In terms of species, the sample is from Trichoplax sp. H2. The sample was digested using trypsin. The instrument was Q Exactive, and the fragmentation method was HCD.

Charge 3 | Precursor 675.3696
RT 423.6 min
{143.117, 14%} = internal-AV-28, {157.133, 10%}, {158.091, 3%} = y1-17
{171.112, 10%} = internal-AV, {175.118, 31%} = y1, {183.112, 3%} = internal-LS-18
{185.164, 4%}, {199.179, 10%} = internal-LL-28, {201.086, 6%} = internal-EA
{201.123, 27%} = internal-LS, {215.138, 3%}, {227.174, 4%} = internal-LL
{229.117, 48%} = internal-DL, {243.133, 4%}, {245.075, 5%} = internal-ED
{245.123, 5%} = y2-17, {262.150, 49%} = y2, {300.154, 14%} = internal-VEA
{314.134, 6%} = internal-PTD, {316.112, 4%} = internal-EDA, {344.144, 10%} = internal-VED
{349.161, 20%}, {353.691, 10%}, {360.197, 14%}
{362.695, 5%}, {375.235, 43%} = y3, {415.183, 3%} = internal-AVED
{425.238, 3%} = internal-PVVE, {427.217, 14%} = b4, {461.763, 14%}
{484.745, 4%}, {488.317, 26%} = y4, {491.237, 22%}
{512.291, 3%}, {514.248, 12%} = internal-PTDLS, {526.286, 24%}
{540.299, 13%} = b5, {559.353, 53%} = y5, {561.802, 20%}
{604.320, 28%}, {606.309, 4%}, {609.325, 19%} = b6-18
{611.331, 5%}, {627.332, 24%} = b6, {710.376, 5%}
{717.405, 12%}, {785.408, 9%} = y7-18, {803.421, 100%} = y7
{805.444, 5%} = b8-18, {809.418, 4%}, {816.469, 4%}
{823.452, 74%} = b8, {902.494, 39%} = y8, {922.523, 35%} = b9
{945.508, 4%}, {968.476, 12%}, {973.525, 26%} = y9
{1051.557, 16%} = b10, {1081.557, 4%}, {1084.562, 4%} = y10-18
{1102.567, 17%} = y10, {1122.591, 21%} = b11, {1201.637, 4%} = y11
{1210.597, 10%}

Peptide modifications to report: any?
The answer is no.

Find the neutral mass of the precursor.
With 1.00728 as the proton mass, (m/z − 1.00728) × 3 = 2023.087 Da.

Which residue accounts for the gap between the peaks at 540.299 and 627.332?
For a gap of 87.033, the match is serine (S), with residue mass 87.032.

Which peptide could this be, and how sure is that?
IPTDLSPVVEAVEDALLSR
Chance of being right: 95%

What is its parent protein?
Uncharacterized protein (TRIADDRAFT_56068, B3RTW4, Trichoplax adhaerens), residues 259 to 277.

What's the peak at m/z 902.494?
At m/z 902.494: y8, corresponding to the last 8 residues (VEDALLSR), charge 1+.

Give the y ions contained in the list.
y1, y2, y3, y4, y5, y7, y8, y9, y10 and y11.

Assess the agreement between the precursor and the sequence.
The mass error is +1.6 ppm, as the calculated m/z is 675.3685.